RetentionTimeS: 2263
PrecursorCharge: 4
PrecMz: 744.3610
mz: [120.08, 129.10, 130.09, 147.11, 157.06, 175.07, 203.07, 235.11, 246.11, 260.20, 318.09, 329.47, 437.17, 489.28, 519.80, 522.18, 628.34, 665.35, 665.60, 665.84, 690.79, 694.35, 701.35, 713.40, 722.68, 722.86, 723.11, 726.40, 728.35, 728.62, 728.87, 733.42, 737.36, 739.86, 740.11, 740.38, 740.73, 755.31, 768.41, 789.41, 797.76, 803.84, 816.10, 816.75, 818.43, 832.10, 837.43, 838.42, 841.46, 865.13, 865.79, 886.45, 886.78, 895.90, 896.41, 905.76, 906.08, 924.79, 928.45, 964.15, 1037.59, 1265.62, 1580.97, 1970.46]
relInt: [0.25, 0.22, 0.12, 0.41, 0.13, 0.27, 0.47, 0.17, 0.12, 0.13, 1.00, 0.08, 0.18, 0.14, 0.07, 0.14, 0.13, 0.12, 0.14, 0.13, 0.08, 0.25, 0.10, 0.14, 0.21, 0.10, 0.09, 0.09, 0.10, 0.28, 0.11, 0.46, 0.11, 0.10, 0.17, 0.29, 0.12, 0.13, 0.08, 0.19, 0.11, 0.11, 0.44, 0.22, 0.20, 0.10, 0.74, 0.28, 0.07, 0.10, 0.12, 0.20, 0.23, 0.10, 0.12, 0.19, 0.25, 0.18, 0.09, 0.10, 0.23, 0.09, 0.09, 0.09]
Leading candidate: SDDFGSFM(+15.99)RPHSEPLAFPARPGGAGNIK
Probability: 99%
Mods: oxidation on M8
Chemical formula: C131H196N38O40S
Calculated monoisotopic mass: 2973.4192 Da
Matched intensity: 58%
Protein: Heat shock protein beta-7 (HSPB7, Q9UBY9)
Position in protein: 49-76
Residues whose order the peaks leave open: S1-D2, M8-H11, P18-R20, P21-N26
Labelled peaks: 318.09: b3, 837.43: y24(3+), 203.07: b2, 733.42: y15(2+), 147.11: y1, 740.38: y21(3+), 175.07: a2, 120.08: imm. F, 1037.59: y11, 129.10: y1-18, 818.43: y23(3+), 886.45: y25(3+), 789.41: y22(3+), 905.76: b26(3+), 924.79: y26(3+), 740.11: precursor-17(4+), 235.11: int SF, 713.40: y8, 489.28: y15(3+), 522.18: b5, 755.31: b13(2+), 628.34: y13(2+), 260.20: y2, 130.09: y1-17, 803.84: b14(2+), 895.90: b16(2+), 739.86: precursor-18(4+), 690.79: b12(2+), 841.46: y17(2+)

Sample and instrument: The biological source of the sample is Homo sapiens. Note that fragmentation was by HCD.